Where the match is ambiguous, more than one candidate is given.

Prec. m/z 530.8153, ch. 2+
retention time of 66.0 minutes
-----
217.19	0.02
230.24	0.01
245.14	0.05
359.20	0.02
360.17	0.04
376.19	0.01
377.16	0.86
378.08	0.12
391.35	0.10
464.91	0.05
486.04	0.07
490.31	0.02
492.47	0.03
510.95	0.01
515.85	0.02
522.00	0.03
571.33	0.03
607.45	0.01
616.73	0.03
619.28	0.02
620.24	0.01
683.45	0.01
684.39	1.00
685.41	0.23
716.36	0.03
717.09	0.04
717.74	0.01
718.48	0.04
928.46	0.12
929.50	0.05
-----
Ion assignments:
m/z 377.16: y3 +PFN
m/z 490.31: y4 +I
m/z 718.48: y6 +VE
m/z 571.33: b3 +(tmt)-IVE
m/z 684.39: b4 +I
m/z 928.46: b6 +PF
m/z 359.20: y3-18
m/z 360.17: y3-17
m/z 522.00: precursor-18^2
m/z 378.08: y3 M+1
m/z 685.41: b4 M+1
m/z 929.50: b6 M+1
Likeliest peptide: (tmt)-IVEIPFN, 99%
Modifications: a TMT 6/10/11-plex tag on the N-terminus
Formula: C48[13C]4H82N9[15N]O13
Calculated monoisotopic mass: 1059.6167 Da
Error: -0.6 ppm
Matched intensity: 83%
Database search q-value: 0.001
From protein: Sodium/potassium-transporting ATPase subunit alpha-1 (ATP1A1, P05023)
Precursor neutral mass: 1059.616 Da
Peptide ends: one end was not made by the enzyme

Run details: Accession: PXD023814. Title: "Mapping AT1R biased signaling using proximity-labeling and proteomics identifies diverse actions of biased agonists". In terms of species, the sample is from Homo sapiens. Recorded for this sample: material: cells (streptavidin-enriched proximity-labeled proteins); genotype: doxycycline-inducible AT1R-APEX overexpression; extract: biotin-streptavidin enrichment; method: TMT multiplexed labeling, Orbitrap. Protease: trypsin. Fragmentation by CID. The fragment scans are low resolution (about ±0.5 m/z).